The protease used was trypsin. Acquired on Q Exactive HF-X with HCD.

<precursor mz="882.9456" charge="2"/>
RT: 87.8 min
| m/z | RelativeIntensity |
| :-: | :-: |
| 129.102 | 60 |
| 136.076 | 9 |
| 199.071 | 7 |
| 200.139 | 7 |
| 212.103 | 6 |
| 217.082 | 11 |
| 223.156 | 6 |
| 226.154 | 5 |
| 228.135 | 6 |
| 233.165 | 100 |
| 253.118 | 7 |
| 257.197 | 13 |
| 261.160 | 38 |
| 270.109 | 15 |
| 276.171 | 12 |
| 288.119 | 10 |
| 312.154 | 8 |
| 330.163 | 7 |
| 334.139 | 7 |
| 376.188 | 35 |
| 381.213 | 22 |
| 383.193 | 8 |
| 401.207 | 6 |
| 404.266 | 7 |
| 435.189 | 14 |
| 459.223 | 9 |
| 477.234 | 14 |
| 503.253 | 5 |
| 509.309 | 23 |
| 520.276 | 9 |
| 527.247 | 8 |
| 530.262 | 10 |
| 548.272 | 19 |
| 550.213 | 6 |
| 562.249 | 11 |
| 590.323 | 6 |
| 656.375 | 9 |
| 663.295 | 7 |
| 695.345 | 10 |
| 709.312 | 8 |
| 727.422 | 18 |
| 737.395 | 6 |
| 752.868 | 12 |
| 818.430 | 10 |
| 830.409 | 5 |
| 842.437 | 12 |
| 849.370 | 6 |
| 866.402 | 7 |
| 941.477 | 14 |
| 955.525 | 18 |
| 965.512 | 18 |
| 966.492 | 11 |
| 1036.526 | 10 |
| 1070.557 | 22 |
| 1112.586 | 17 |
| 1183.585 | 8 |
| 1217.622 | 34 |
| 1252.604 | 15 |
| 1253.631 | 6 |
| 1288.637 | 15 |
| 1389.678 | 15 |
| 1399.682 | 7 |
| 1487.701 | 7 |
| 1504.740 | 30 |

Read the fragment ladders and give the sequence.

The precursor has m/z 882.9456 and charge 2+, which gives a neutral mass of 1763.877 Da.

y-ion series, C-terminus onward, starting at 19.018 (water plus a proton):
y2 253.118: +234.100 = a gap, perhaps A + Y, or F + S, or H + P
y3 381.213: +128.095 = K
y4 509.309: +128.096 = K
y5 656.375: +147.066 = F
y6 727.422: +71.047 = A
y7 842.437: +115.015 = D
y8 955.525: +113.088 = L/I
y9 1070.557: +115.032 = D
y10 1217.622: +147.065 = F
y 1504.740: +287.118 = a gap, perhaps T + W
Beyond the last y ion, up to the whole peptide (MH+): 260.14 = a gap, perhaps F + L/I

For the b series, read from the N-terminus and start from a proton (1.007):
b2 261.160: +260.153 = a gap, perhaps F + L/I
b3 376.188: +115.028 = D
b4 477.234: +101.046 = T
b5 548.272: +71.038 = A
b6 695.345: +147.073 = F

Sequence with mass gaps: (260.153 Da)DTAFDLDAFKK(234.100 Da). L stands for leucine or isoleucine, which have the same mass.

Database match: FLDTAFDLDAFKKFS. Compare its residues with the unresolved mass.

FL weighs 260.152, for the gap of 260.153.
FS weighs 234.100, for the gap of 234.100.
Total: 1763.877 Da calculated, 1763.877 Da from the precursor.

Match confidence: very high
Fragment ions:
m/z 199.071: int. DT-H2O
m/z 217.082: int. DT
m/z 233.165: a2
m/z 253.118: y2
m/z 257.197: int. KK
m/z 261.160: b2
m/z 270.109: int. DTA-H2O
m/z 276.171: int. FK
m/z 288.119: int. DTA
m/z 312.154: int. LDT-H2O
m/z 330.163: int. LDT
m/z 334.139: int. AFD
m/z 376.188: b3
m/z 381.213: y3
m/z 404.266: int. FKK
m/z 435.189: int. DTAF
m/z 459.223: b4-H2O
m/z 477.234: b4
m/z 509.309: y4
m/z 520.276: a5
m/z 530.262: b5-H2O
m/z 548.272: b5
m/z 656.375: y5
m/z 695.345: b6
m/z 727.422: y6
m/z 752.868: y13^2
m/z 842.437: y7
m/z 955.525: y8
m/z 1070.557: y9
m/z 1217.622: y10
m/z 1288.637: y11
m/z 1487.701: y13-NH3
m/z 1504.740: y13